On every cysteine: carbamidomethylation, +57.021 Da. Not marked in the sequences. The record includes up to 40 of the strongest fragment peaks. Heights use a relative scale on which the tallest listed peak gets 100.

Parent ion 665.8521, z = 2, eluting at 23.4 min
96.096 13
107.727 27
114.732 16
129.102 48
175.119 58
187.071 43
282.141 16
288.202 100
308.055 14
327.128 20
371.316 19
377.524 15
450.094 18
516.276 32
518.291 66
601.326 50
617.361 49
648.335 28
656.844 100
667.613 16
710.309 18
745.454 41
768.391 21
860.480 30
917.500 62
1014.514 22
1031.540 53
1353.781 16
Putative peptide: EGLNGDKVTEIR, probability 0.99
Modified residues: none; Chemical formula: C55H95N17O21; Calculated mass: 1329.6888 Da; Precursor mass error: +0.6 ppm; Matched intensity: 71%; Bonds covered: 10 of 11; Protein: Nephrocystin 3-like N-terminal domain-containing protein (ASPBRDRAFT_211648, A0A1L9U3L0)
Marked peaks: 175.12 y1, 288.20 y2, 518.29 y4, 617.36 y5, 745.45 y6, 860.48 y7, 917.50 y8, 1031.54 y9, 516.28 y9 2+, 601.33 y11 2+, 187.07 b2, 1014.51 y9-NH3, 282.14 b3-H2O, 656.84 precursor-H2O 2+

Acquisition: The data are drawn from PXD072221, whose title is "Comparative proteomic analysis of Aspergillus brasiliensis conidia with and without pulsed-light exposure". The specimen is from Aspergillus brasiliensis CBS 101740. Experimental condition: strain: CBS 101740; material: conidia; treatment: pulsed light; dose: 1.24 J/cm2. The protein sample was treated with trypsin for digestion. For these measurements the instrument was Q Exactive HF.